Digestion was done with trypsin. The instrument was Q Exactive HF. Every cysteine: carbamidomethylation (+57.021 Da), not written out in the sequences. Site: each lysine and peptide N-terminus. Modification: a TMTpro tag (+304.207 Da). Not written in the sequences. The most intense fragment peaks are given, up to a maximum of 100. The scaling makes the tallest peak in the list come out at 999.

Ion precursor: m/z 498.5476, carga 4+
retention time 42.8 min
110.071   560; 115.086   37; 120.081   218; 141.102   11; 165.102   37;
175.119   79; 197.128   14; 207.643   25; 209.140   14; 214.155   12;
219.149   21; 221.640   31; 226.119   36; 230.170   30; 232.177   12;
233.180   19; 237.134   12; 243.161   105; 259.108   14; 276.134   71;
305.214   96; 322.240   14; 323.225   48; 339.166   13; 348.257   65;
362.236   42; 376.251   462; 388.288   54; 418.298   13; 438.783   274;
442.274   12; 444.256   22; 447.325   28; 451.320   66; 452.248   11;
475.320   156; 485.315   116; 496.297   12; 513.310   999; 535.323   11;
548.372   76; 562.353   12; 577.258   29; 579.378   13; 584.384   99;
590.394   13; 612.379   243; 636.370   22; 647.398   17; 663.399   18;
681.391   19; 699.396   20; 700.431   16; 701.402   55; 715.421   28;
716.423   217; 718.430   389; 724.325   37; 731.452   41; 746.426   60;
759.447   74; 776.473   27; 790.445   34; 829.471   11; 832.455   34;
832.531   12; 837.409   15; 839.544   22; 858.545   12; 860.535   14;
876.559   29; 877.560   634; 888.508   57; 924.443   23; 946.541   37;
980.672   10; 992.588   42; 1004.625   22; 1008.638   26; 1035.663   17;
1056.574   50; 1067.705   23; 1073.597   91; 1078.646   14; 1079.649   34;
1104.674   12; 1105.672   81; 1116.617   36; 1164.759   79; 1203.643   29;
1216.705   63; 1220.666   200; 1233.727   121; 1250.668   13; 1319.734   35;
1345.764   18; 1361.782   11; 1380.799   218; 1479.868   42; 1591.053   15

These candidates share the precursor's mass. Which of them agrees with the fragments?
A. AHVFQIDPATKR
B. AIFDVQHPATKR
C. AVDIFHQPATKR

AHVFQIDPATKR, option A. Looking at matched b and y ions, we get 10 for A, 4 for B and 6 for C.

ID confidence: 99%
Marked peaks: 110.071: imm H, 120.081: imm F, 175.119: y1, 209.140: internal-HV-CO, 237.134: internal-HV, 276.134: internal-FQ, 305.214: intact tag, 348.257: a1, 376.251: b1, 438.783: y5++, 444.256: b5++, 485.315: a2, 496.297: y6++, 513.310: b2, 584.384: a3, 590.394: y2-NH3, 612.379: b3, 681.391: y9-H2O++, 731.452: a4, 759.447: b4, 858.545: y5-H2O, 876.559: y5, 1104.674: y7, 1361.782: y9-H2O